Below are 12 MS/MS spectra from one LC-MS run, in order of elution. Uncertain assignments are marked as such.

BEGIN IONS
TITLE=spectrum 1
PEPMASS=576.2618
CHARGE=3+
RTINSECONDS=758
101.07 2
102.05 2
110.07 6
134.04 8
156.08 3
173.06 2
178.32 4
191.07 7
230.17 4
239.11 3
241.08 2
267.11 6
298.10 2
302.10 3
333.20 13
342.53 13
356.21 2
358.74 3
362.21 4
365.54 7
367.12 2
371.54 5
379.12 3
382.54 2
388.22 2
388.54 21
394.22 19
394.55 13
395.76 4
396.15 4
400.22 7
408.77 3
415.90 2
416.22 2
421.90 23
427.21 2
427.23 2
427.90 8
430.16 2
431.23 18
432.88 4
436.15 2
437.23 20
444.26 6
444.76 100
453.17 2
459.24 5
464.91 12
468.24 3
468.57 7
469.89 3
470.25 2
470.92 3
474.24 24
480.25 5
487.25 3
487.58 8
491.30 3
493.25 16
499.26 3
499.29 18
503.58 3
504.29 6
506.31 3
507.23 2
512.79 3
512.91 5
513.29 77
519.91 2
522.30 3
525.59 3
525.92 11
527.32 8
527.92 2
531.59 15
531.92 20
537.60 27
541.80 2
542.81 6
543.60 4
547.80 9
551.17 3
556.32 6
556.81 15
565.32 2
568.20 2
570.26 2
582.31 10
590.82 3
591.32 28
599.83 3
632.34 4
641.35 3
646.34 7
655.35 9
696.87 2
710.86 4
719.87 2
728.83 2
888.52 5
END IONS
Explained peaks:
101.07,immonium Q
102.05,immonium E
110.07,immonium H
134.04,y1
173.06,y2-18
191.07,y2
230.17,intact tag
302.10,y3-18
358.74,b2^2
430.16,y4-18
444.76,b4^2
504.29,b5-18^2
513.29,b5^2
543.60,prec-98^3
547.80,b6-18^2
556.81,b6^2
570.26,prec-18^3
591.32,b7-98^2
655.35,b8-98^2
719.87,b9-98^2
888.52,b4
Interpretation: [+229.1629]-K[+229.1629]EGDHSS[+79.9663]QEGD, probability 0.60 / [+229.1629]-K[+229.1629]EGDHS[+79.9663]SQEGD, probability 0.40
Too few site-determining ions to place the modification firmly.
Precursor neutral mass: 1725.764 Da

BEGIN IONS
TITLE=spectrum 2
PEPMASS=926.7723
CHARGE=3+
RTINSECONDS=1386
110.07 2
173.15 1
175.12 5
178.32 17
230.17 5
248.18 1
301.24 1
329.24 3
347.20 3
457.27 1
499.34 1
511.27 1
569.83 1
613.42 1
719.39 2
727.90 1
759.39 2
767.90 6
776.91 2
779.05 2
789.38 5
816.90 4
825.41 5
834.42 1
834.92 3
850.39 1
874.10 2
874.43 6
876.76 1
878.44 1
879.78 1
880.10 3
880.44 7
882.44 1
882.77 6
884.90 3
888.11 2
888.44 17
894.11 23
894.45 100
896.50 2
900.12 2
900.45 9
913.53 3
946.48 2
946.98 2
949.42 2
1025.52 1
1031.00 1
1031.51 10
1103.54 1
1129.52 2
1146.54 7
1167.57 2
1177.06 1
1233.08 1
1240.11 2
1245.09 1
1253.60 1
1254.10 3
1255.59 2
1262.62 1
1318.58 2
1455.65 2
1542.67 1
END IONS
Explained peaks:
110.07,immonium H
175.12,y1
230.17,intact tag
301.24,a1
329.24,b1
347.20,y3
457.27,b6^2
499.34,b3
569.83,b8-18^2
767.90,b12-98^2
789.38,y7
825.41,b13-98^2
894.11,prec-98^3
896.50,b6-17
913.53,b6
946.48,b15-98^2
946.98,b15-98^2 iso1
1031.51,y9
1129.52,y10-17
1146.54,y10
1167.57,b19-98^2
1253.60,b21-98^2
1254.10,b21-98^2 iso1
1318.58,y12
1455.65,y13
Interpretation: [+229.1629]-VVAREESRS[+79.9663]HGDN[+0.9840]LEGQQEATR, probability 0.90
Precursor neutral mass: 2777.295 Da

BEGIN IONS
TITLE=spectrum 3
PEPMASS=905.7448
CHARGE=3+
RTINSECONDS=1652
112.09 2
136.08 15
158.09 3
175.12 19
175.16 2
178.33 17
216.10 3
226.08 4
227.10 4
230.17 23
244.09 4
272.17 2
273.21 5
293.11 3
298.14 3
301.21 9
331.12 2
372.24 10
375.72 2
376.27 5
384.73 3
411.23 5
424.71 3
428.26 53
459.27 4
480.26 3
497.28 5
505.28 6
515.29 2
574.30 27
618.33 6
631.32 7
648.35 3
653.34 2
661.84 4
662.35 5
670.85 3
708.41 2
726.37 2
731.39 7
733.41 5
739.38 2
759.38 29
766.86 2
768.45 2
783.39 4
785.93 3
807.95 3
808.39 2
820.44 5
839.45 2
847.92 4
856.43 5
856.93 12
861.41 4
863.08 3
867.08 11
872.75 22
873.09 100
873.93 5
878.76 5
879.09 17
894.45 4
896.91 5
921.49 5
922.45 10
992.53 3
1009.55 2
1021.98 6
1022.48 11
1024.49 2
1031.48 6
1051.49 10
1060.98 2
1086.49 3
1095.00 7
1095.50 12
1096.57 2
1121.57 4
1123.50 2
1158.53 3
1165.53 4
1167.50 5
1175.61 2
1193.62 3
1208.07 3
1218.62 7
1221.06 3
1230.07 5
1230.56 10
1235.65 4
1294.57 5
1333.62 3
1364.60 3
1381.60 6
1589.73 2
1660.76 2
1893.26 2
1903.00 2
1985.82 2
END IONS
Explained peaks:
112.09,immonium R-17
136.08,immonium Y
158.09,y1-17
175.12,y1
216.10,int(EN-28)
226.08,int(EN-18)
227.10,int(PE)
230.17,intact tag
244.09,int(EN)
273.21,a1
293.11,int(YE)
298.14,int(PEA)
301.21,b1
331.12,int(NQ[+0.9840]S)
372.24,b2
375.72,y7-18^2
384.73,y7^2
411.23,y4-17
428.26,y4
459.27,b3
497.28,y5-18
505.28,y10-98^2
515.29,y5
574.30,b4
618.33,y12-98^2
631.32,b5
661.84,y13-98^2
662.35,y13-98^2 iso1
731.39,a6
759.38,b6
768.45,y7
783.39,y15-98^2
872.75,prec-98^3
873.09,prec-98^3 iso1
894.45,a7
922.45,b7
1009.55,y10-98
1021.98,y19-98^2
1022.48,y19-98^2 iso1
1051.49,b8
1095.00,b19-98^2
1095.50,b19-98^2 iso1
1158.53,y22-98^2
1165.53,b9
1235.65,y12-98
1294.57,b10
1333.62,y12
1381.60,b11
Interpretation: [+229.1629]-AASDGQYENQ[+0.9840]SPEAT[+79.9663]SPRSPGVR picked at isotope +1, probability 0.85
Precursor neutral mass: 2714.213 Da (M+1 peak)

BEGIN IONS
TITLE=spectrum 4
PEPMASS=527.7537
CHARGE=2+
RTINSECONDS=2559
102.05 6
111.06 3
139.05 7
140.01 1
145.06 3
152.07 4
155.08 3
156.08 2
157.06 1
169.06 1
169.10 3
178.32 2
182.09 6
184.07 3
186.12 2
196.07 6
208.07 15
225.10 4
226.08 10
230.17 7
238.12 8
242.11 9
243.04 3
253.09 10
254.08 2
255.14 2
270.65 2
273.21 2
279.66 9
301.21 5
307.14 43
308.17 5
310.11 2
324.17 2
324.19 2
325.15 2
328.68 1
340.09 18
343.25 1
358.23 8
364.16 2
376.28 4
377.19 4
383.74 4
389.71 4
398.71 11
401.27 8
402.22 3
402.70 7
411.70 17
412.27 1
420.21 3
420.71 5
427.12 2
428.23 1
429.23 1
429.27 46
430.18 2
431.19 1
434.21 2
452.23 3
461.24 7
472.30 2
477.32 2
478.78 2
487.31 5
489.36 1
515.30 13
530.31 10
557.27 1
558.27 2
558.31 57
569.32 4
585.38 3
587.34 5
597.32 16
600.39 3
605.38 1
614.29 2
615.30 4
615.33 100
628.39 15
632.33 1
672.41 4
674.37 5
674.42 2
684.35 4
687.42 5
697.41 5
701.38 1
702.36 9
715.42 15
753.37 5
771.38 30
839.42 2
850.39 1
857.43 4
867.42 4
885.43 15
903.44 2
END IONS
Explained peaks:
145.06,y2-98
230.17,intact tag
242.11,y3-98
243.04,y2
340.09,y3
402.22,b2
427.12,y4
487.31,a3
515.30,b3
600.39,a4
628.39,b4
687.42,a5
697.41,b5-18
715.42,b5
Interpretation: [+229.1629]-DGLLSPGS[+79.9663], probability 0.60
Precursor neutral mass: 1053.493 Da

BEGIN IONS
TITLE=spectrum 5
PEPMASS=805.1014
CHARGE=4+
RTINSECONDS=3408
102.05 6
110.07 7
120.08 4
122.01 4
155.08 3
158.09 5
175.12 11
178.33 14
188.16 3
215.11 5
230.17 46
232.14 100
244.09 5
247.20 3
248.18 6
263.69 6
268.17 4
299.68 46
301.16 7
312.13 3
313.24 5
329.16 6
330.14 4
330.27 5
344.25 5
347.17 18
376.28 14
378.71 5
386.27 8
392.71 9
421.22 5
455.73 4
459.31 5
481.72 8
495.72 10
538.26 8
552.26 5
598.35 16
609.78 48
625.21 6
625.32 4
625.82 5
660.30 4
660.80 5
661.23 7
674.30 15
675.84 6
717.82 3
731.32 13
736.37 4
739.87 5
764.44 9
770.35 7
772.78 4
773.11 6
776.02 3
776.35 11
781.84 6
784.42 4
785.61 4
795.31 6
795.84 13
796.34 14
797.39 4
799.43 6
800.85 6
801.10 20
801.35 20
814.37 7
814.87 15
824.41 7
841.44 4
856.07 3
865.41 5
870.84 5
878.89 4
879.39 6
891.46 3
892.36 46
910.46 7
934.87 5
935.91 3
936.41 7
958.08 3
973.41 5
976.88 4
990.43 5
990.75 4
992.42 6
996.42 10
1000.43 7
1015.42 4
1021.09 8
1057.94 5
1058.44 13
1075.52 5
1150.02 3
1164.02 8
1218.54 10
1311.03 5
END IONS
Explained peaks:
102.05,immonium E
155.08,int(PG)
158.09,y1-17
175.12,y1
215.11,y2-17
230.17,intact tag
232.14,y2
244.09,int(EN)
268.17,int(PGI)
299.68,b3^2
329.16,y3-18
330.14,y3-17
347.17,y3
386.27,b1
392.71,b5^2
421.22,b6^2
459.31,int(TK[+229.1629])
495.72,b7^2
552.26,b8^2
598.35,b3
609.78,b9^2
625.21,y5
625.32,y9^2
625.82,y9^2 iso1
661.23,int(PGIC[+45.9877]EN[+0.9840])
674.30,b10^2
675.84,y10^2
731.32,b11^2
736.37,int(C[+45.9877]QTK[+229.1629])
739.87,y11^2
776.02,b16^3
784.42,b5
795.31,y7
795.84,b12^2
796.34,b12^2 iso1
800.85,prec-17^4
801.10,prec-17^4 iso1
801.35,prec-17^4 iso2
814.37,y12^2
824.41,b6-17
841.44,b6
878.89,y13^2
879.39,y13^2 iso1
892.36,y8
935.91,y14^2
936.41,y14^2 iso1
973.41,b7-17
990.43,b7
1000.43,y15^2
1057.94,y16^2
1058.44,y16^2 iso1
1218.54,b9
Interpretation: [+229.1629]-RPDGEGC[+45.9877]IDENEC[+45.9877]QTK[+229.1629]PGIC[+45.9877]EN[+0.9840]GR, probability 0.99
Precursor neutral mass: 3216.376 Da

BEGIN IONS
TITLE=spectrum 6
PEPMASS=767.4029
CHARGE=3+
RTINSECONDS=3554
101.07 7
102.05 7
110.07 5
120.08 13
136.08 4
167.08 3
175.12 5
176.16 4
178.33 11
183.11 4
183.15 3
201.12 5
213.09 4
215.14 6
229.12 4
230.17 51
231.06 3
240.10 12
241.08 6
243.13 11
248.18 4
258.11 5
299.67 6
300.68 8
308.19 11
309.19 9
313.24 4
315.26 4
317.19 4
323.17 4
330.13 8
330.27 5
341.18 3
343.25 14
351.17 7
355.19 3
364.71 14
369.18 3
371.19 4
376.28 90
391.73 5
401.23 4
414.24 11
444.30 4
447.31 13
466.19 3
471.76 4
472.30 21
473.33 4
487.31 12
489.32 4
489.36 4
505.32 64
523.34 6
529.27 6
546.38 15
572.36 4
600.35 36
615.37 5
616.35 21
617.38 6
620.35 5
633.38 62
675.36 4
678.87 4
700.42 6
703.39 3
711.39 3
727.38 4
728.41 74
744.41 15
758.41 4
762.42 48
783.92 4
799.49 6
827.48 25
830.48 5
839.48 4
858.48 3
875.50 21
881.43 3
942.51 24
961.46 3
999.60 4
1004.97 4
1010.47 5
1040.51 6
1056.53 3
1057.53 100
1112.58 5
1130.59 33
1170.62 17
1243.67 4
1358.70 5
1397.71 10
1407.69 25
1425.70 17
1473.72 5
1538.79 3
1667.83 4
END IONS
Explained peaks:
101.07,immonium Q
102.05,immonium E
183.11,int(S[-18.0106]L)
201.12,int(DL-28)
215.14,int(LE-28)
229.12,int(DL)
230.17,intact tag
231.06,int(DD)
240.10,int(EQ-18)
243.13,int(LE)
258.11,int(EQ)
308.19,y3-18^2
315.26,a1
317.19,y3^2
330.13,int(VDD)
343.25,b1
369.18,int(LEGS[-18.0106])
371.19,int(LEQ)
376.28,y1
444.30,a2
472.30,b2
487.31,y2-18
505.32,y2
572.36,a3
600.35,b3
615.37,y3-18
616.35,y3-17
633.38,y3
700.42,a4
711.39,b4-17
728.41,b4
744.41,y4-18
762.42,y4
799.49,a5
827.48,b5
858.48,y5-17
875.50,y5
942.51,b6
1040.51,b7-17
1057.53,b7
1112.58,y8-18
1130.59,y8
1170.62,b8
1243.67,y9
1358.70,y10
1397.71,a11
1407.69,b11-18
1425.70,b11
1473.72,y11
1538.79,b12
1667.83,b13
Interpretation: [+229.1629]-LEQQVDDLEGS[-18.0106]LEQEK[+229.1629], probability 0.75 / [+229.1629]-LEQQVDDLE[-18.0106]GSLEQEK[+229.1629], probability 0.15
Too few site-determining ions to place the modification firmly.
Precursor neutral mass: 2299.187 Da

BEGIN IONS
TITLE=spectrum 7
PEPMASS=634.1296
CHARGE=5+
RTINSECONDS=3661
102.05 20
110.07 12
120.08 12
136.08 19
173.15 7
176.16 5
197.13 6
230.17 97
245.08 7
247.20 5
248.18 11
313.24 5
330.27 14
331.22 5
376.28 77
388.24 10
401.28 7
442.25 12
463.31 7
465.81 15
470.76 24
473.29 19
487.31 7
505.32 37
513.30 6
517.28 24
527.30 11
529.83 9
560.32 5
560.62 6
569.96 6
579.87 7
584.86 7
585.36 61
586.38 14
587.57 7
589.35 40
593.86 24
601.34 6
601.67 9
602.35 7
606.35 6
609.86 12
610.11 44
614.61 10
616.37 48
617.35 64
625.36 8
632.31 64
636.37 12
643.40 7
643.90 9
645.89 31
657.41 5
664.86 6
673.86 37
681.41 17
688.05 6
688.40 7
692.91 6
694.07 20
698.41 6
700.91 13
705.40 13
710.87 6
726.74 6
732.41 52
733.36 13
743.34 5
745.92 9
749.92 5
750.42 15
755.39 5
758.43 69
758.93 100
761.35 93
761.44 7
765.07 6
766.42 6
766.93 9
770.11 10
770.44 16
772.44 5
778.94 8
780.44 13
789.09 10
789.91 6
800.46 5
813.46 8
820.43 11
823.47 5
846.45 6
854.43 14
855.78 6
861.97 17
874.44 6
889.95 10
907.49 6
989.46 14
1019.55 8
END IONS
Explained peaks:
102.05,immonium E
136.08,immonium Y
230.17,intact tag
376.28,y1
388.24,b2
487.31,y2-18
505.32,y2
517.28,b3
586.38,int(LDK[+229.1629])
589.35,y6^2
632.31,b4
645.89,y7^2
657.41,int(ALK[+229.1629]D)
664.86,b8-18^2
673.86,b8^2
681.41,y8^2
705.40,y4
733.36,a5
743.34,b5-18
745.92,y9^2
755.39,b9^2
761.35,b5
765.07,y13^3
780.44,y10-98^2
789.91,b10-98^2
820.43,y5
854.43,b11-98^2
861.97,y11-98^2
874.44,b6
889.95,b12-98^2
989.46,b7
Interpretation: [+229.1629]-GTEDELDK[+229.1629]YS[+79.9663]EALK[+229.1629]DAQ[+0.9840]EK[+229.1629], probability 0.90
Precursor neutral mass: 3165.612 Da

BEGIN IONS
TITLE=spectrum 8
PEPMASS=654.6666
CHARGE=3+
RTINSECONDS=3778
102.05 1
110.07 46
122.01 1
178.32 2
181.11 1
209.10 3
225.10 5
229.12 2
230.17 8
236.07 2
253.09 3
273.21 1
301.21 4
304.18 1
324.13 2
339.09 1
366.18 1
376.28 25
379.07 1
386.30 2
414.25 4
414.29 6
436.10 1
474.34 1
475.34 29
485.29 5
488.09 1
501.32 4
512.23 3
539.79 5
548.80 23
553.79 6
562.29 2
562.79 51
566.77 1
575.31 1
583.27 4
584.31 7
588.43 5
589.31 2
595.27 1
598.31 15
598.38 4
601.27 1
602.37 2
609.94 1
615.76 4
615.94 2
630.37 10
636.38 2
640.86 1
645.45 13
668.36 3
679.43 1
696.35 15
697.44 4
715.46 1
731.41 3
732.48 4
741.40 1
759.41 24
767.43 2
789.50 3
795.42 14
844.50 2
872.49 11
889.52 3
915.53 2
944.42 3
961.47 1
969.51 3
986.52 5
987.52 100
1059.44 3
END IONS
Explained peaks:
230.17,intact tag
376.28,y1
379.07,int(C[+45.9877]DN)
414.25,b2-98
436.10,int(C[+45.9877]DNG)
475.34,y2
485.29,b3-98
512.23,b2
583.27,b3
588.43,y3
598.38,b4-98
645.45,y4
668.36,a4
696.35,b4
697.44,b5-98
715.46,y5-17
732.48,y5
767.43,a5
789.50,y6
795.42,b5
944.42,b6
961.47,b7-98
1059.44,b7
Interpretation: [+229.1629]-TT[+79.9663]ALVC[+45.9877]DNGSGLVK[+229.1629], probability 0.65 / [+229.1629]-T[+79.9663]TALVC[+45.9877]DNGSGLVK[+229.1629], probability 0.35
Too few site-determining ions to place the modification firmly.
Precursor neutral mass: 1960.978 Da

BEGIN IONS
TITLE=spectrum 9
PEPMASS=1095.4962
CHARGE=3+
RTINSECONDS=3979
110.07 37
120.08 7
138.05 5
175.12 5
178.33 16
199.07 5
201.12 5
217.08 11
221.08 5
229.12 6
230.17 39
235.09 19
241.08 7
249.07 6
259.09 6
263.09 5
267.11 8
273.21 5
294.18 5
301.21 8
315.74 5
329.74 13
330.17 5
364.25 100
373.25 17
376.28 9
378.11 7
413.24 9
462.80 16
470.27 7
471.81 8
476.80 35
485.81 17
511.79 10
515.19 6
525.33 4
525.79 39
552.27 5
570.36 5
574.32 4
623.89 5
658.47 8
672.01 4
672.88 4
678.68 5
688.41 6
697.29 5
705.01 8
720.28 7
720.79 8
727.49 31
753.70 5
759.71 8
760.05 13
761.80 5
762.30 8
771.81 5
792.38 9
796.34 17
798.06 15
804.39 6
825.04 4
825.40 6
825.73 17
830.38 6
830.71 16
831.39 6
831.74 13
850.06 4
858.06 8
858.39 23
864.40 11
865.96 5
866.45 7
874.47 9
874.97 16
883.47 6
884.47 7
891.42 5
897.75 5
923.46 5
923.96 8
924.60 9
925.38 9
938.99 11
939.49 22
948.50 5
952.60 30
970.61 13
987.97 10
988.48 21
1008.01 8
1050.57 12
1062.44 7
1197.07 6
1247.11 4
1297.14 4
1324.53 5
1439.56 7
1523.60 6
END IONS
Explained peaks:
110.07,immonium H
120.08,immonium F
217.08,y2-18
230.17,intact tag
235.09,y2
273.21,a1
294.18,int(PPV)
301.21,b1
329.74,b2^2
330.17,y3-18
364.25,b3-98^2
378.11,int(C[+45.9877]LD)
413.24,b3^2
476.80,b5-98^2
515.19,int(HFDD)
525.33,b6-98^2
525.79,b5^2
552.27,int(PPVEE)
574.32,b6^2
658.47,b2
727.49,b3-98
874.47,b12-98^2
874.97,b12-98^2 iso1
923.46,b12^2
923.96,b12^2 iso1
938.99,b13-98^2
939.49,b13-98^2 iso1
952.60,b5-98
987.97,b13^2
988.48,b13^2 iso1
1050.57,b5
Interpretation: [+229.1629]-AK[+229.1629]S[+79.9663]PQPPVEEEDEHFDDTVVC[+45.9877]LDT, probability 0.90
Precursor neutral mass: 3283.467 Da

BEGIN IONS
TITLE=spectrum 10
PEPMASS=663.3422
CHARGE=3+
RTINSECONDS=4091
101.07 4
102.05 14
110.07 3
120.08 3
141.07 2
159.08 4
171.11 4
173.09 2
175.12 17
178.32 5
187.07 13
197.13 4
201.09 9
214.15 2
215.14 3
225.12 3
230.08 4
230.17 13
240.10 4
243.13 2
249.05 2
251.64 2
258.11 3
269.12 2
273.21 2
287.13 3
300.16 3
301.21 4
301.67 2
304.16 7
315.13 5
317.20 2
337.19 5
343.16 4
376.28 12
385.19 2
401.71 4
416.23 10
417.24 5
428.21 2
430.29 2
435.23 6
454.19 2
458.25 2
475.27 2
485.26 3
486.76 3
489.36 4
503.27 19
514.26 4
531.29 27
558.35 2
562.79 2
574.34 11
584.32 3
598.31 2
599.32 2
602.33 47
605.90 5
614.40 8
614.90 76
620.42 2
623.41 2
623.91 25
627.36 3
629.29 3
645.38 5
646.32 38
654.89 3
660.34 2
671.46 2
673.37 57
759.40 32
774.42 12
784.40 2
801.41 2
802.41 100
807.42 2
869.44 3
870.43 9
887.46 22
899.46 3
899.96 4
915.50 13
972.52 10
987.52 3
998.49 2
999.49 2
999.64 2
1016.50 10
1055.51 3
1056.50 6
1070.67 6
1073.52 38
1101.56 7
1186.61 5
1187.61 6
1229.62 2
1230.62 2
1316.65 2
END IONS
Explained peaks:
102.05,immonium E
175.12,y1
230.17,intact tag
273.21,a1
301.21,b1
301.67,y5^2
337.19,y6^2
401.71,y7^2
458.25,y8^2
514.26,y9-17^2
584.32,y5-18
602.33,y5
673.37,y6
784.40,y7-18
801.41,b5
802.41,y7
915.50,y8
1055.51,b7-18
1073.52,b7
1186.61,b8
1187.61,y10
1316.65,y11
Interpretation: [+229.1629]-AEELEE[+14.0157]ELEAERAAR, probability 0.45 / [+229.1629]-AEELEEE[+14.0157]LEAERAAR, probability 0.45
Too few site-determining ions to place the modification firmly.
Precursor neutral mass: 1987.005 Da

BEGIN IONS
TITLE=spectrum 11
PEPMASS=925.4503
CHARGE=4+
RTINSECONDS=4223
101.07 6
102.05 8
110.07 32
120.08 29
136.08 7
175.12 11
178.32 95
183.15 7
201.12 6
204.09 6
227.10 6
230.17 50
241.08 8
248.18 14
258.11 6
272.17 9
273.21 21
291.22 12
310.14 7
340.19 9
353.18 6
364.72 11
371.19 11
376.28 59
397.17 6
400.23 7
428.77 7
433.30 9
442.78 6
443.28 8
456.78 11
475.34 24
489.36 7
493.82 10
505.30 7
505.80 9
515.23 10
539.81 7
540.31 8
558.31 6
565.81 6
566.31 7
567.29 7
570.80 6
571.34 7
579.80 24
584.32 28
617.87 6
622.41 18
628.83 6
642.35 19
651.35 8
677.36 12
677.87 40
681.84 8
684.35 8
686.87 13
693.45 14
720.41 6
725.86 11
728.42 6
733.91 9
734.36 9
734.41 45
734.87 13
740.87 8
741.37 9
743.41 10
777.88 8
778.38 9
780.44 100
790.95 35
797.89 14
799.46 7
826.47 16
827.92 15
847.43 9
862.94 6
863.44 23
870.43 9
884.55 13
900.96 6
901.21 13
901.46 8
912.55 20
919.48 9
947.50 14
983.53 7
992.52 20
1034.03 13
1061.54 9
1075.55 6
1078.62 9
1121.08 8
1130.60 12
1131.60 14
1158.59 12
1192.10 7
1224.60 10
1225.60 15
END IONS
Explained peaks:
102.05,immonium E
110.07,immonium H
136.08,immonium Y
175.12,y1
230.17,intact tag
272.17,y2
310.14,int(PPD)
364.72,b4^2
397.17,int(PPDS)
400.23,b5^2
456.78,b6^2
505.30,b7^2
505.80,b7^2 iso1
566.31,y5-18
567.29,y5-17
579.80,b8^2
584.32,y5
725.86,b11-17^2
728.42,b4
734.36,b11^2
734.87,b11^2 iso1
777.88,b12^2
778.38,b12^2 iso1
780.44,y7
799.46,b5
862.94,b14^2
863.44,b14^2 iso1
884.55,a6
912.55,b6
919.48,b15^2
992.52,y9
1061.54,y10-98
1075.55,b18-17^2
1130.60,a8
1131.60,a8 iso1
1158.59,b8
1224.60,y11-98
1225.60,y11-98 iso1
Interpretation: [+229.1629]-NRVEALPC[+45.9877]PPDSVALLDTAHYS[+79.9663]PDPVPTNPR picked at isotope +2, probability 0.95
Precursor neutral mass: 3697.772 Da (M+2 peak)

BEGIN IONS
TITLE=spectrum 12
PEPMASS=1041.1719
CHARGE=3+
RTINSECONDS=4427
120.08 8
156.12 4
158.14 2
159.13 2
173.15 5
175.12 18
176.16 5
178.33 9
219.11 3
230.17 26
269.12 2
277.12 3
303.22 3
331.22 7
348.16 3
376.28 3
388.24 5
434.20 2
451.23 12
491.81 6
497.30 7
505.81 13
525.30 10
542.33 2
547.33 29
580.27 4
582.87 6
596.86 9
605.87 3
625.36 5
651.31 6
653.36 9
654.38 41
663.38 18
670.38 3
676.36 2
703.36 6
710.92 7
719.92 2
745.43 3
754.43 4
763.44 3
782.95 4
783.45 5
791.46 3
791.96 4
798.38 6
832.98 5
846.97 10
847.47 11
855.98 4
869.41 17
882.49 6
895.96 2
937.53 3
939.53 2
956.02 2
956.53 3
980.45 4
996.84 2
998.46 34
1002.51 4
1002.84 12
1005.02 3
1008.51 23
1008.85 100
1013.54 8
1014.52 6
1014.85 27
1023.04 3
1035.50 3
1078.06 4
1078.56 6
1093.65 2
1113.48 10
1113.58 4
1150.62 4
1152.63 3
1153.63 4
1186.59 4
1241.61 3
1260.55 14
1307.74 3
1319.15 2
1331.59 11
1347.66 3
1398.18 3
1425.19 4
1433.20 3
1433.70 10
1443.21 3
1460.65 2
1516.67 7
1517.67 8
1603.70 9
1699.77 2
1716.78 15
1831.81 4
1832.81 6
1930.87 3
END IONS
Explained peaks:
120.08,immonium F
175.12,y1
219.11,int(AF)
230.17,intact tag
277.12,int(EF)
303.22,a1
331.22,b1
348.16,int(EAF)
388.24,b2
434.20,y3-17
451.23,y3
497.30,a3
505.81,b5^2
525.30,b3
547.33,b6-18^2
580.27,y4
596.86,b7-18^2
605.87,b7^2
625.36,a4
651.31,y5
653.36,b4
654.38,b8-18^2
663.38,b8^2
710.92,b9-18^2
719.92,b9^2
754.43,b10-98^2
782.95,b11-98^2
783.45,b11-98^2 iso1
798.38,y6
846.97,b12-98^2
847.47,b12-98^2 iso1
869.41,y7
882.49,b13-98^2
895.96,b12^2
956.02,b14-98^2
956.53,b14-98^2 iso1
980.45,y8-18
998.46,y8
1005.02,b14^2
1008.51,prec-98^3
1013.54,b15-98^2
1035.50,prec-17^3
1078.06,b16-98^2
1078.56,b16-98^2 iso1
1093.65,b6-18
1113.48,y9
1113.58,b17-98^2
1260.55,y10
1307.74,b8-18
1331.59,y11
1516.67,y13
1517.67,y13 iso1
Interpretation: [+229.1629]-TGHQK[+229.1629]TVDLS[+79.9663]GQAFDEAFAEFQ[+0.9840]R, probability 0.90
Precursor neutral mass: 3120.494 Da

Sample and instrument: Sample origin: Mus musculus. Proteins were digested with trypsin. Data were collected on Orbitrap Fusion Lumos.